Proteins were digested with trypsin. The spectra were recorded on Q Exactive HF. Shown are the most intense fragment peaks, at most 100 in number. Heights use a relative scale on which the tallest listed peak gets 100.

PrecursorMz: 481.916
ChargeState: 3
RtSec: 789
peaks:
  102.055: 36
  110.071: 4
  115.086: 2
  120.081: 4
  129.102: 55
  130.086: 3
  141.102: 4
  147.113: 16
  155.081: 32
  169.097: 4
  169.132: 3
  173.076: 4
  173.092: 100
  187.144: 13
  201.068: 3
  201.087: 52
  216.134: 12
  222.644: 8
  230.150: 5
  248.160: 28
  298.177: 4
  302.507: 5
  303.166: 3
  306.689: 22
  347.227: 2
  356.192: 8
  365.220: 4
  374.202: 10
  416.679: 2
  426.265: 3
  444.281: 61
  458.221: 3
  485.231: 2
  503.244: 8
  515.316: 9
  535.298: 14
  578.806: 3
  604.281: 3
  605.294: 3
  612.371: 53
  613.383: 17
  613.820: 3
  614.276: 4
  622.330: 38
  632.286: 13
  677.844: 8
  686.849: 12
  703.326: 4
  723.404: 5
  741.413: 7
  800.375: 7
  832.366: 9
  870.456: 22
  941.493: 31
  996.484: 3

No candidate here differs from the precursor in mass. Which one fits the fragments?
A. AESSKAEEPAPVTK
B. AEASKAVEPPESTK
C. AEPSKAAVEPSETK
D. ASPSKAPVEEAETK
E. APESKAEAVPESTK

Answer: A
In terms of matched b and y ions, the counts are 18 for A, 5 for B, 5 for C, 4 for D and 4 for E.

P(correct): 99%
Annotation: a2 173.092; y4 444.281; y1-H2O 129.102; y6 612.371; b2 201.087; y12²⁺ 622.330; E immonium 102.055; y9 941.493; y2 248.160; y6²⁺ 306.689; y8 870.456; y1 147.113; y10²⁺ 535.298; y13²⁺ 686.849; internal SK 216.134; internal SSKA 374.202; b8 832.366; y5 515.316; b5 503.244; y13-H2O²⁺ 677.844; y4²⁺ 222.644; y7 741.413; y2-H2O 230.150; y7-H2O 723.404; internal PA 169.097; b7 703.326; internal PA-CO 141.102; y6-NH3²⁺ 298.177; internal PAPV 365.220; y1-NH3 130.086; internal SSK 303.166; y12-NH3²⁺ 613.820; internal KAEE 458.221; b5-H2O 485.231; y3 347.227